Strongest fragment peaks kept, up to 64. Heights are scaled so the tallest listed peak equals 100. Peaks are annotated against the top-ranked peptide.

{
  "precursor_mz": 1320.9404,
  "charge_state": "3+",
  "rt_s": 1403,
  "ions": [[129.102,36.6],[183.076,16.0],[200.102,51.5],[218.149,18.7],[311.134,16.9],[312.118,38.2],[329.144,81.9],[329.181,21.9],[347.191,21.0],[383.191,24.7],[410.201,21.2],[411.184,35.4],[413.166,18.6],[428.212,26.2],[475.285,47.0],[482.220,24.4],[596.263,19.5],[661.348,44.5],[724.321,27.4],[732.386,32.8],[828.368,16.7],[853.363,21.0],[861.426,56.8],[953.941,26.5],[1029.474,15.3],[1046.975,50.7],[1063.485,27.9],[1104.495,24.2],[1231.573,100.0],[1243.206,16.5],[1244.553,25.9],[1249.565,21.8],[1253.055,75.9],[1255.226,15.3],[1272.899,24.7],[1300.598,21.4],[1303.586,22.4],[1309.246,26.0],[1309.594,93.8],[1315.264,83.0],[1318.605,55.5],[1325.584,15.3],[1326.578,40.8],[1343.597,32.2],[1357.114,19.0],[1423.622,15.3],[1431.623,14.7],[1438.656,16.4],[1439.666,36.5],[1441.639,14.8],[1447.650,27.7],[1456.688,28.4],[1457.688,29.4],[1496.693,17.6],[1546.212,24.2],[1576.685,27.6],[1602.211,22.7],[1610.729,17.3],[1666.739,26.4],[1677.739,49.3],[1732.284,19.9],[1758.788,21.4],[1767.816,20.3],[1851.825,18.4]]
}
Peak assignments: 1231.573 (y12), 1309.594 (y25(2+)), 1315.264 (p-NH3(3+)), 329.144 (b3), 1253.055 (y24(2+)), 861.426 (y8), 1318.605 (y13), 200.102 (b2), 1046.975 (y20(2+)), 1677.739 (y16), 475.285 (y4), 661.348 (y6), 1326.578 (b12-NH3), 312.118 (b3-NH3), 129.102 (y1-H2O), 1439.666 (b13-NH3), 411.184 (b4-NH3), 732.386 (y7), 1343.597 (b12), 1457.688 (b13 M+1), 1456.688 (b13), 1063.485 (y10), 1447.650 (y14), 1576.685 (y15), 724.321 (y14(2+)), 953.941 (y18(2+)), 428.212 (b4), 1244.553 (y24-NH3(2+)), 482.220 (b5-NH3), 1104.495 (y21(2+)), 1546.212 (y29(2+)), 1602.211 (y30-NH3(2+)), 329.181 (y3-H2O), 1758.788 (y33-NH3(2+)), 1300.598 (y13-H2O), 410.201 (b4-H2O), 853.363 (b8-NH3), 347.191 (y3), 596.263 (b6-NH3), 218.149 (y2), 413.166 (int. PAEN(+0.98)), 1851.825 (b17-NH3), 1610.729 (y30(2+)), 311.134 (b3-H2O), 183.076 (b2-NH3), 1325.584 (b12-H2O), 1431.623 (y27(2+))
Proposed sequence: QAEVANQETKEDLPAEN(+0.98)GETKTEESPASDEAGEKEAK, almost certain
PTMs: deamidation on N17; Calculated monoisotopic mass: 3959.7880 Da; Matched intensity: 83%; Backbone bonds with an ion: 23 of 36; Protein match: Non-histone chromosomal protein HMG-14 (HMGN1, P05114); Species: Homo sapiens; Observed mass: 3959.799 Da

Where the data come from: The sample originates from Homo sapiens. Recorded for this sample: clinical group: histologically normal; time: fetal; material: testis; extract: basic reversed-phase peptide fractionation; method: basic reversed-phase fractionation, LTQ Orbitrap Elite; fraction: 14. The digestion used trypsin. Method used for fragmentation: HCD.